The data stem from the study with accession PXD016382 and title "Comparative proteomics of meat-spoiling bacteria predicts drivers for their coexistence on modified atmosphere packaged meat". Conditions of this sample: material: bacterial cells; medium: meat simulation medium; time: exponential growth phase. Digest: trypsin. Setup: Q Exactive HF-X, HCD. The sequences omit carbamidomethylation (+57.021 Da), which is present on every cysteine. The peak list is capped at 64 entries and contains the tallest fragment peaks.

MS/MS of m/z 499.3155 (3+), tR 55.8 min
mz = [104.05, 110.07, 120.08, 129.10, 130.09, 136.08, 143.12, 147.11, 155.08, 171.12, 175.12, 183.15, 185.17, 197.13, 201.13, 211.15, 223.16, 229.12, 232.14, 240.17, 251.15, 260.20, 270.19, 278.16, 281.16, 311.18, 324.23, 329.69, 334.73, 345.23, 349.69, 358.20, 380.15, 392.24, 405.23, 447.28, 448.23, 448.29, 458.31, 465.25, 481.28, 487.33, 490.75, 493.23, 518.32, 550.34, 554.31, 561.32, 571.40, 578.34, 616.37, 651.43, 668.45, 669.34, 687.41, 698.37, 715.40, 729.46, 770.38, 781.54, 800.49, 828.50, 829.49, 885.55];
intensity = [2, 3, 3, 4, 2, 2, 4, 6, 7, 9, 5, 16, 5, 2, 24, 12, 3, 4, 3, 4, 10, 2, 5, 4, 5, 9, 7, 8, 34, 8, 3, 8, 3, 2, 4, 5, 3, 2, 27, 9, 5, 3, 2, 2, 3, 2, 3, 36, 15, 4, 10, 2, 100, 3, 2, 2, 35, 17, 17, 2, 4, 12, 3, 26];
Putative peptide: HLPVNPGIPLLIGR - 0.99
Chemical formula: C70H118N20O16 | Calculated monoisotopic mass: 1494.9035 Da | Precursor error: +14.2 ppm | Cleavages seen: 11 of 13 | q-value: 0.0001 | From protein: Phosphoribosyltransferase family protein (RAK27_13170, A0AAW9JVH8) | Organism: Carnobacterium maltaromaticum | Measured neutral mass: 1494.925 Da | Residues whose order the peaks leave open: H1-L2, P3-V4
Ions assigned:
- 175.12: y1
- 232.14: y2
- 345.23: y3
- 458.31: y4
- 571.40: y5
- 668.45: y6
- 334.73: y6++
- 781.54: y7
- 251.15: b2
- 447.28: b4
- 561.32: b5
- 281.16: b5++
- 329.69: b6++
- 715.40: b7
- 358.20: b7++
- 651.43: y6-NH3
- 698.37: b7-NH3
- 349.69: b7-NH3++
- 223.16: a2
- 687.41: a7
- 155.08: int PG
- 183.15: int LP-CO
- 197.13: int PV
- 211.15: int LP
- 311.18: int PVN
- 324.23: int IPL
- 465.25: int PVNPG
- 578.34: int PVNPGI
- 110.07: Imm-H
Probable co-eluting peptide: IGVIENLLK [z=2] - y1 147.11, b2 171.12, y2 260.20, b3 270.19, y4 487.33, y5 616.37, y6 729.46, y8 885.55